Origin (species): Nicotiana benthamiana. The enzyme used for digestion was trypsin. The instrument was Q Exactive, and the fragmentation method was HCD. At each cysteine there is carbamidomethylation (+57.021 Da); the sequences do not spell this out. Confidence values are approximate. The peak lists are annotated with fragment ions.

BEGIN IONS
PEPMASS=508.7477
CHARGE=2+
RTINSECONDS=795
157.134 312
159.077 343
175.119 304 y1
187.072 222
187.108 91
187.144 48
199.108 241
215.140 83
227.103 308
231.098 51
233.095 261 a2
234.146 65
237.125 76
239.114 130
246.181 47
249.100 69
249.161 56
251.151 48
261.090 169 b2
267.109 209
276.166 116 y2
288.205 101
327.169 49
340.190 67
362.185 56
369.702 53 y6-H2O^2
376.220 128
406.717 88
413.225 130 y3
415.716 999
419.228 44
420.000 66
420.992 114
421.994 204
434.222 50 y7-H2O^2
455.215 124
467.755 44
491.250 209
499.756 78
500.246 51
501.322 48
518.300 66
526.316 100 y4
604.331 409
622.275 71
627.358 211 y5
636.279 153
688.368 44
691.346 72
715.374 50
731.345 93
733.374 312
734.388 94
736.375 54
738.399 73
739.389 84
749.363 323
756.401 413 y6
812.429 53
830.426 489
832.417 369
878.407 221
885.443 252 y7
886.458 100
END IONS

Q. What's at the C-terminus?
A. R, that is, arginine.

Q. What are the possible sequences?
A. MEETLHTR (prob. 98%)
Probable second peptide in the scan: GEPEIDTQK, charge 2, m/z 508.75; its peaks: b2 187.072, y3 376.220, y4 491.250, y5 604.331, y6 733.374, y7 830.426